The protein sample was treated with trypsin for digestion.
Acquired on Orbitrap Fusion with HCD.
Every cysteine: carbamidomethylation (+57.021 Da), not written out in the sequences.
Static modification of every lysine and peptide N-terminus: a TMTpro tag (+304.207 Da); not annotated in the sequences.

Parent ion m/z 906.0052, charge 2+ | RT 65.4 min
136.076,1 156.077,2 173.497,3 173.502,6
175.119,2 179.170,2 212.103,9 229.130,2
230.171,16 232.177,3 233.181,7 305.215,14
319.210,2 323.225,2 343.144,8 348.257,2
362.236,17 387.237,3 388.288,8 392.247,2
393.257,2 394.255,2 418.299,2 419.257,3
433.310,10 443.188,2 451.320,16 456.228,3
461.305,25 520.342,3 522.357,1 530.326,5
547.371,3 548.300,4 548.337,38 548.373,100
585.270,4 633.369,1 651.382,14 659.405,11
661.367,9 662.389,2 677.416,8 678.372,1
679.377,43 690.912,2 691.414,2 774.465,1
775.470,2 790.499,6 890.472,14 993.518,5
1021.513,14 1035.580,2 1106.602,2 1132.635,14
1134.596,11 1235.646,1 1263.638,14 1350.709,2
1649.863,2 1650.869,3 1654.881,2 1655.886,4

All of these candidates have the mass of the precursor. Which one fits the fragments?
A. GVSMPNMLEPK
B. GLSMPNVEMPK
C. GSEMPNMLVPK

The peptide is GVSMPNMLEPK (A).

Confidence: very high, 99%
Peak labels:
212.103,PN internal
305.215,intact tag
343.144,MPN internal
362.236,b1
433.310,a2
451.320,y1
456.228,PNML internal
461.305,b2
520.342,a3
530.326,b3-H2O
548.337,b3
548.373,y2
585.270,PNMLE internal
651.382,a4
659.405,y3-H2O
661.367,b4-H2O
677.416,y3
679.377,b4
790.499,y4
890.472,b6
993.518,a7
1021.513,b7
1035.580,y6
1106.602,a8
1132.635,y7
1134.596,b8
1235.646,a9
1263.638,b9
1350.709,y9